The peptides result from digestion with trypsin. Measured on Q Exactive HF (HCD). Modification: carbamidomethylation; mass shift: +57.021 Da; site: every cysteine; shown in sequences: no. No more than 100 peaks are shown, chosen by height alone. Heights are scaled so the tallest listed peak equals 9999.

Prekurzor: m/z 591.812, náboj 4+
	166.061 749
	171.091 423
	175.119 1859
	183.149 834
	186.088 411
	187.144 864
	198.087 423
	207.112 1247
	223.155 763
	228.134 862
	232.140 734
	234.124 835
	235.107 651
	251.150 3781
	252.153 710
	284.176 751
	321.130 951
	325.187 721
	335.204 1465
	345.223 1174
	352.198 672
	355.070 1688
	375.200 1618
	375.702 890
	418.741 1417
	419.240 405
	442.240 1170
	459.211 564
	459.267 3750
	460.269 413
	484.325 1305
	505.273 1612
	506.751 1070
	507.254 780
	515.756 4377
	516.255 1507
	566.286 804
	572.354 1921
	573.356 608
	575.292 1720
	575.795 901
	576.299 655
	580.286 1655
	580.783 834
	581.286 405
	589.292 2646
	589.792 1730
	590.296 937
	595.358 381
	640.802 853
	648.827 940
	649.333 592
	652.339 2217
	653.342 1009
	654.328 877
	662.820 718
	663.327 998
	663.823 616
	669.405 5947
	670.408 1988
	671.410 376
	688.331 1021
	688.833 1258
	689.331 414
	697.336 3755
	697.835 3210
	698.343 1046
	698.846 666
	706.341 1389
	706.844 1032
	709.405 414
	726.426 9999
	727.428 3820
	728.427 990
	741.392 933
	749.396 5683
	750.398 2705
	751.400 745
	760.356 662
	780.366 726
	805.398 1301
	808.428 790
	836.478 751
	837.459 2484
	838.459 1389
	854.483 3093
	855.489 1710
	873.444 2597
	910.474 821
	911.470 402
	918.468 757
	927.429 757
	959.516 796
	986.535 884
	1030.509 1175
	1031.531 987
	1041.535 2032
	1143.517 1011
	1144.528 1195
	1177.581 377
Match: LHTLNHQGEFFSVQGPLNIGR
How sure: 0.99
Modifications: none; Calculated mass: 2363.2135 Da; Explained intensity: 60%; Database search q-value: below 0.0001; Residues whose order the peaks leave open: L1-H2, L4-E9
Peak identities: y(1) at 175.119, QG internal at 186.088, FS-28 internal at 207.112, a(2) at 223.155, LN internal at 228.134, y(2) at 232.140, FS internal at 235.107, b(2) at 251.150, b(2) M+1 at 252.153, PLN internal at 325.187, y(6)^2+ at 335.204, y(3) at 345.223, b(3) at 352.198, y(4)-17 at 442.240, y(4) at 459.267, y(4) M+1 at 460.269, b(9)-18^2+ at 506.751, b(9)-18^2+ M+1 at 507.254, b(9)^2+ at 515.756, b(9)^2+ M+1 at 516.255, y(5) at 572.354, y(5) M+1 at 573.356, b(10)-18^2+ at 580.286, b(10)-18^2+ M+1 at 580.783, b(10)-18^2+ M+2 at 581.286, b(10)^2+ at 589.292, b(10)^2+ M+1 at 589.792, b(10)^2+ M+2 at 590.296, b(11)^2+ at 662.820, b(11)^2+ M+1 at 663.327, b(11)^2+ M+2 at 663.823, y(6) at 669.405, y(6) M+1 at 670.408, y(6) M+2 at 671.410, b(12)-18^2+ at 697.336, b(12)-18^2+ M+1 at 697.835, b(12)^2+ at 706.341, b(12)^2+ M+1 at 706.844, y(7)-17 at 709.405, y(7) at 726.426, y(7) M+1 at 727.428, y(7) M+2 at 728.427, y(8)-17 at 837.459, y(8)-17 M+1 at 838.459, y(8) at 854.483, y(8) M+1 at 855.489, b(9) at 1030.509, b(10) at 1177.581